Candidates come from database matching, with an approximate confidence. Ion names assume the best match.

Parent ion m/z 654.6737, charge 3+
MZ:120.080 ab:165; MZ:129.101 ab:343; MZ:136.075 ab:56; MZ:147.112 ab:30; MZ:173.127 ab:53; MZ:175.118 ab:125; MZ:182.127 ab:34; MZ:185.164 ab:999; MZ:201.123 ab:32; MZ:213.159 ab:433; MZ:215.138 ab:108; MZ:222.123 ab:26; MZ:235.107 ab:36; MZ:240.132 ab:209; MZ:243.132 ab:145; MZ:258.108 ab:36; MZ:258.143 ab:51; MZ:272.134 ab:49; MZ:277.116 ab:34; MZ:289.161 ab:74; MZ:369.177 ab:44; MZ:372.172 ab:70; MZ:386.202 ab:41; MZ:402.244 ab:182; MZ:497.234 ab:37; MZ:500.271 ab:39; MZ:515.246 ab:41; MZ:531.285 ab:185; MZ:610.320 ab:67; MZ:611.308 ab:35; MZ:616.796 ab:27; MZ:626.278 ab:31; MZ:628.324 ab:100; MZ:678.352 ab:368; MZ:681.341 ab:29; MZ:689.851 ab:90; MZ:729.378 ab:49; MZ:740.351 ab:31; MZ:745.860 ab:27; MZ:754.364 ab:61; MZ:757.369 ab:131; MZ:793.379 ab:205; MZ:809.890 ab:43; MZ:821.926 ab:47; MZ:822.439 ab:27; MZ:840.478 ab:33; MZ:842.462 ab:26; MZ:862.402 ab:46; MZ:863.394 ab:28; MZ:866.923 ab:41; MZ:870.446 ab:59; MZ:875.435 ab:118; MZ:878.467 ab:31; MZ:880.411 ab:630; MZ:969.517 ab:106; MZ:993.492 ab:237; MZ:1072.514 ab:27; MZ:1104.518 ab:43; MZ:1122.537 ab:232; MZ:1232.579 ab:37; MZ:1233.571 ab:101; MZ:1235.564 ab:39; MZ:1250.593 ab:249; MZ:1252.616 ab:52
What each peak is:
175.12,y1 +R
289.16,y2 +N
402.24,y3 +I
531.29,y4 +E
678.35,y5 +F
793.38,y6 +D
880.41,y7 +S
993.49,y8 +I
1122.54,y9 +E
1250.59,y10 +Q
689.85,y11^2 +K
754.36,y12^2 +E
875.44,y14^2 +LE
213.16,b2 +LV
840.48,b7
969.52,b8 +E
272.13,y2-NH3
862.40,y7-H2O
1104.52,y9-H2O
1232.58,y10-H2O
1233.57,y10-NH3
616.80,y10-H2O^2
681.34,y11-NH3^2
745.86,y12-NH3^2
809.89,y13-H2O^2
866.92,y14-NH3^2
185.16,a2
173.13,int(IS-CO)
201.12,int(IS)
215.14,int(LE-CO)
240.13,int(EK-H2O)
243.13,int(LE)
258.11,int(QE)
258.14,int(EK)
277.12,int(FE)
372.17,int(LEE)
386.20,int(EKQ)
500.27,int(LEEK)
515.25,int(EEKQ)
120.08,imm. F
Putative peptide: LVLEEKQEISDFEINR
Est. probability: 0.99
Mods: none
Calculated mass: 1961.0106 Da
Backbone bonds with an ion: 13 of 15
Order taken from the database: L1-V2, L3-E4

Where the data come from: Peptides were produced with trypsin as the protease. Fragmentation: HCD; instrument: Orbitrap Exploris 480.